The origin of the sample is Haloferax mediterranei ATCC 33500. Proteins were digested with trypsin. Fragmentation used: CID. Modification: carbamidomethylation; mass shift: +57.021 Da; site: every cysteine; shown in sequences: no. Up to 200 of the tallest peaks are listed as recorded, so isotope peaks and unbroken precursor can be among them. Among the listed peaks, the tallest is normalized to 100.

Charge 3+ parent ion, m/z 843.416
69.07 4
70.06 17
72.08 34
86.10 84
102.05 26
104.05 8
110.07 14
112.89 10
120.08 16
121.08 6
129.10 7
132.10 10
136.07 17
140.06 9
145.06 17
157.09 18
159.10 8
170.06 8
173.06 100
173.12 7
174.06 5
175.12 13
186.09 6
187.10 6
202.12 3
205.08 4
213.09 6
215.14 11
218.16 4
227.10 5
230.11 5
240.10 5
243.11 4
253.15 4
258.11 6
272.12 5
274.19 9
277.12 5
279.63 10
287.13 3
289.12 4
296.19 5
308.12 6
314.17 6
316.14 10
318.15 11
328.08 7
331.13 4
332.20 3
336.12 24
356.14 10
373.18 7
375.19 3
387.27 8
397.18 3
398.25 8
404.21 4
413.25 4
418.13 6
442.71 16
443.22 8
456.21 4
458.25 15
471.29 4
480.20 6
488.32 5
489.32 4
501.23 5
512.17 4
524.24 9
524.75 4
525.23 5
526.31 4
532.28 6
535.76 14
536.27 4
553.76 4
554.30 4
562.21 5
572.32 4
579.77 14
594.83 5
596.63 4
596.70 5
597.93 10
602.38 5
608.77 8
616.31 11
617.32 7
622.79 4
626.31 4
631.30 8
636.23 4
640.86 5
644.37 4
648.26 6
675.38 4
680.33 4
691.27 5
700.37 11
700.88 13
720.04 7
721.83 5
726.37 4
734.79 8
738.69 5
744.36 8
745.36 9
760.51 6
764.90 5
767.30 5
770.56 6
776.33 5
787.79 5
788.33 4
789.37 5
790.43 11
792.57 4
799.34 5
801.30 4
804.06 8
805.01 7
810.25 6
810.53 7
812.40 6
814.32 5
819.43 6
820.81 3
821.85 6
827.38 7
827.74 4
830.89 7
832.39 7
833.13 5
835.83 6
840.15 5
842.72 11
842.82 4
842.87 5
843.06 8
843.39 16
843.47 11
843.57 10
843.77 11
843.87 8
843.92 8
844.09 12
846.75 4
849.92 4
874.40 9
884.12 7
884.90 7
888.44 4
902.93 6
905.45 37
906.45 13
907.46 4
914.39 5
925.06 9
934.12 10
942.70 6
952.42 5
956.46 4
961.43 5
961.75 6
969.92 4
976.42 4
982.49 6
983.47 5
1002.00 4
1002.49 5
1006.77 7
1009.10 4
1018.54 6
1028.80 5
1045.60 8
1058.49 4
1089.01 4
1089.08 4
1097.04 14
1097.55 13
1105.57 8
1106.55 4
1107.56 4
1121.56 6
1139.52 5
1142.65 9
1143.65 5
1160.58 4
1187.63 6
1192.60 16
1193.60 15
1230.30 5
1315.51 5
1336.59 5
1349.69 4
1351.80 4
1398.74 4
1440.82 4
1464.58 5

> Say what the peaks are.
175.12  y1
274.19  y2
387.27  y3
488.32  y4
790.43  y7
905.45  y8
1018.54  y9
1105.57  y10
1192.60  y11
1097.04  y20^2
173.06  b1
336.12  b2
562.21  b4
691.27  b5
1336.59  b11
471.29  y4-NH3
888.44  y8-NH3
145.06  a1
308.12  a2
215.14  internal TL
277.12  internal EF
356.14  internal PEE
70.06  imm(P)
72.08  imm(V)
86.10  imm(L/I)
102.05  imm(E)
104.05  imm(M)
120.08  imm(F)
136.07  imm(Y)
174.06  b1 isotope
906.45  y8 isotope
907.46  y8 2nd isotope
1097.55  y20^2 isotope
1193.60  y11 isotope

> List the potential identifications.
(carb)-EYPEEFIQTGVSSIDGMNTLVR (confidence 0.90)

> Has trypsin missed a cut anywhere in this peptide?
Missed sites: 0.

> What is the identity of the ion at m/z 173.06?
The ion b1 gives the peak at m/z 173.06; it corresponds to the first residue (E), charge 1+.

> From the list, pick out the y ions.
y1, y2, y3, y4, y7, y8, y9, y10, y11 and y20.